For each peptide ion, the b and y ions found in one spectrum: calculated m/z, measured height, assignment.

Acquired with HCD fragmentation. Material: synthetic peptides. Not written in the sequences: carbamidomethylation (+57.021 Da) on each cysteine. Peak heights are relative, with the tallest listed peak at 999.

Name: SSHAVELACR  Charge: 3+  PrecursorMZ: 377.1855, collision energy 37
175.119; 549 y1 | 312.130; 619 b3 | 335.150; 480 y2 | 374.195; 120 y6^2 | 383.167; 649 b4 |
406.187; 999 y3 | 482.236; 210 b5 | 519.271; 320 y4 | 611.278; 130 b6 | 648.313; 70 y5 |
818.419; 30 y7

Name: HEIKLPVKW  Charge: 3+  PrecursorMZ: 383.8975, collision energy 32
205.097; 90 y1 | 254.648; 20 b4^2 | 265.160; 330 y4^2 | 267.109; 999 b2 | 311.190; 350 b5^2 |
333.192; 739 y2 | 359.716; 40 b6^2 | 380.193; 450 b3 | 432.261; 130 y3 | 508.288; 170 b4 |
529.313; 360 y4 | 621.372; 50 b5 | 642.397; 30 y5

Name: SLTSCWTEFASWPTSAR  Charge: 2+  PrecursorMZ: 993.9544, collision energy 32
175.119; 150 y1 | 201.123; 170 b2 | 246.156; 50 y2 | 302.171; 110 b3 | 333.188; 50 y3 |
389.203; 30 b4 | 434.236; 40 y4 | 531.289; 999 y5 | 549.234; 30 b5 | 717.368; 270 y6 |
804.400; 420 y7 | 836.361; 20 b7 | 875.437; 390 y8 | 1022.505; 400 y9 | 1151.548; 300 y10 |
1252.596; 509 y11 | 1438.675; 270 y12 | 1598.706; 80 y13 | 1685.738; 60 y14 | 1786.785; 20 y15

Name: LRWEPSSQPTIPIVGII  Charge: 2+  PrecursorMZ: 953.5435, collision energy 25
132.102; 10 y1 | 245.186; 60 y2 | 302.207; 30 y3 | 401.276; 110 y4 | 492.749; 10 b8^2 |
585.314; 120 b4 | 591.799; 50 b10^2 | 611.413; 689 y6 | 648.341; 150 b11^2 | 682.367; 20 b5 |
696.867; 190 b12^2 | 724.497; 20 y7 | 753.409; 110 b13^2 | 769.399; 20 b6 | 802.943; 150 b14^2 |
831.454; 450 b15^2 | 856.431; 40 b7 | 887.996; 170 b16^2 | 922.597; 100 y9 | 984.490; 290 b8 |
1081.542; 10 b9 | 1182.590; 70 b10 | 1295.674; 999 b11 | 1321.773; 30 y13 | 1505.811; 120 b13 |
1604.880; 40 b14 | 1661.901; 70 b15

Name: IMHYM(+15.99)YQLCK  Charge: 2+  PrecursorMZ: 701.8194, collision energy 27
147.113; 80 y1 | 307.143; 230 y2 | 356.178; 40 y5^2 | 382.191; 270 b3 | 420.228; 90 y3 |
492.209; 40 b7^2 | 545.254; 50 b4 | 548.751; 10 b8^2 | 579.757; 999 y8^2 | 645.277; 280 y9^2 |
692.289; 50 b5 | 711.349; 70 y5 | 855.353; 40 b6 | 858.385; 110 y6 | 983.411; 120 b7 |
1021.448; 320 y7 | 1096.495; 130 b8 | 1158.507; 170 y8 | 1256.526; 20 b9

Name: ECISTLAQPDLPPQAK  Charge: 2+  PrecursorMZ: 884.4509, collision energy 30
147.113; 40 y1 | 218.150; 50 y2 | 290.081; 280 b2 | 403.165; 130 b3 | 443.261; 90 y4 |
490.197; 20 b4 | 540.314; 999 y5 | 591.244; 50 b5 | 653.398; 270 y6 | 704.328; 60 b6 |
768.425; 20 y7 | 775.365; 50 b7 | 865.478; 959 y8 | 903.424; 50 b8 | 993.536; 150 y9 |
1064.573; 509 y10 | 1177.658; 140 y11 | 1278.705; 120 y12 | 1365.737; 220 y13 | 1478.821; 40 y14